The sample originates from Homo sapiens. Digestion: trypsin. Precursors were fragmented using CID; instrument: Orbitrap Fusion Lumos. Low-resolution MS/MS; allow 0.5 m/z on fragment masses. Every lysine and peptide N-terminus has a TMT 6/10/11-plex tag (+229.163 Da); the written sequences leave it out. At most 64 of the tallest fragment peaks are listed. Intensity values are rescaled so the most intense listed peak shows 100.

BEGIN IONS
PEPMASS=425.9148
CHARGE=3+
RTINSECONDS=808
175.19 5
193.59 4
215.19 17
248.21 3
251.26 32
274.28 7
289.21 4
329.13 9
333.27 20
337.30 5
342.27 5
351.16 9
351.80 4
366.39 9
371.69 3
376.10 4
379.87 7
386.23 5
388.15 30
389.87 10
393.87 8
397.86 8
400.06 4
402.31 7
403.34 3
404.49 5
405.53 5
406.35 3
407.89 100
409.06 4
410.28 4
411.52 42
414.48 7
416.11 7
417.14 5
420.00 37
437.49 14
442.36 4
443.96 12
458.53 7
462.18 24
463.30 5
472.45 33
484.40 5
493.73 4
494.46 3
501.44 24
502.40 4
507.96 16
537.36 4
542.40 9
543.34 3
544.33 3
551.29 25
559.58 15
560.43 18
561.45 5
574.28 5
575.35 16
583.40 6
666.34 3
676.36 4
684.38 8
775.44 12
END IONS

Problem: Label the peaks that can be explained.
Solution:
y1 +R: 175.19
y3 +AS: 333.27
y4 +E: 462.18
y5 +L: 575.35
y6 +T: 676.36
y7 +V: 775.44
y7 2+: 388.15
b1 +R: 386.23
b2 +D: 501.44
b2 2+: 251.26
b4 2+ +VT: 351.16
b5 2+ +L: 407.89
b6 2+ +E: 472.45
b7 2+ +A: 507.96
b8 2+ +S: 551.29
b3-NH3: 583.40
b8-H2O 2+: 542.40
parent-H2O 3+: 420.00
y4 iso1: 463.30
b2 iso1: 502.40

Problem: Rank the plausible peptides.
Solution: RDVTLEASR
Assignment confidence: 99%